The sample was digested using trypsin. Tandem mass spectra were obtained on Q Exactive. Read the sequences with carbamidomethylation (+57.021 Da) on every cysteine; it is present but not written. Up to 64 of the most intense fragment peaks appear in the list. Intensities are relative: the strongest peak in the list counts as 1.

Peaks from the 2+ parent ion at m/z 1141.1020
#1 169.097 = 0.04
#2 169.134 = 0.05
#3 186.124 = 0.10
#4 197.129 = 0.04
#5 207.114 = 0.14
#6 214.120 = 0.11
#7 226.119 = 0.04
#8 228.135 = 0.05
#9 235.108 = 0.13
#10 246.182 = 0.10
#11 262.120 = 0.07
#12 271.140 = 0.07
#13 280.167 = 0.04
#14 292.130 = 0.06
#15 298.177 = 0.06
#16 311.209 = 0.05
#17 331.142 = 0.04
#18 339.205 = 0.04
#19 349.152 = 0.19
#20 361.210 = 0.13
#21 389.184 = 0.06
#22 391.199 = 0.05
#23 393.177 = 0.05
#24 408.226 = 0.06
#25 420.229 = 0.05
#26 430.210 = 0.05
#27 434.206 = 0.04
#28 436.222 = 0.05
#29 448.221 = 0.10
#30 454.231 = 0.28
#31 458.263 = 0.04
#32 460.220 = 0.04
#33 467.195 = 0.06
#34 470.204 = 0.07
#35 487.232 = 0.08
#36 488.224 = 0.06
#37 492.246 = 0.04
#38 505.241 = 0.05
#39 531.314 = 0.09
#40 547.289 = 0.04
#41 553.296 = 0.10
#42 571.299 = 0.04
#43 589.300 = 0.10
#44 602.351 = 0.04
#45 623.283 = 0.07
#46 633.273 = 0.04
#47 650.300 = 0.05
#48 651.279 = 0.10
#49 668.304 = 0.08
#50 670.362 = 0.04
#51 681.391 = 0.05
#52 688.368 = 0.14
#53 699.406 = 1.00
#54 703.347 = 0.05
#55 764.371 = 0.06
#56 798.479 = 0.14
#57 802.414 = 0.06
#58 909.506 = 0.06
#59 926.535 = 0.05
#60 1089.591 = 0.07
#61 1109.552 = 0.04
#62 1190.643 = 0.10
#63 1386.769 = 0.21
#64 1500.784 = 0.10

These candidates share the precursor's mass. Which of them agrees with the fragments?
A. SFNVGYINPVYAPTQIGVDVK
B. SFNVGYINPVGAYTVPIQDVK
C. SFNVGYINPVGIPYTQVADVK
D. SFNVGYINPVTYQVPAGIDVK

D fits best.

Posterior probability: 99%
Ions assigned: 169.097 (int(PA)) | 169.134 (int(PV-CO)) | 186.124 (int(NV-CO)) | 197.129 (int(PV)) | 207.114 (a2) | 214.120 (int(NV)) | 226.119 (int(PAG)) | 228.135 (int(IN)) | 235.108 (b2) | 246.182 (y2) | 262.120 (int(FN)) | 271.140 (int(NVG)) | 280.167 (int(PVT-H2O)) | 292.130 (int(YQ)) | 298.177 (int(PVT)) | 331.142 (b3-H2O) | 339.205 (int(PAGI)) | 349.152 (b3) | 361.210 (y3) | 391.199 (int(YIN)) | 393.177 (int(TYQ)) | 430.210 (b4-H2O) | 434.206 (int(NVGY)) | 448.221 (b4) | 454.231 (int(PAGID)) | 487.232 (b5-H2O) | 492.246 (int(VTYQ)) | 505.241 (b5) | 531.314 (y5) | 553.296 (int(PAGIDV)) | 589.300 (int(PVTYQ)) | 602.351 (y6) | 650.300 (b6-H2O) | 651.279 (b6-NH3) | 668.304 (b6) | 681.391 (y7-H2O) | 688.368 (int(PVTYQV)) | 699.406 (y7) | 764.371 (b7-NH3) | 798.479 (y8) | 909.506 (y9-NH3) | 926.535 (y9) | 1089.591 (y10) | 1190.643 (y11) | 1386.769 (y13)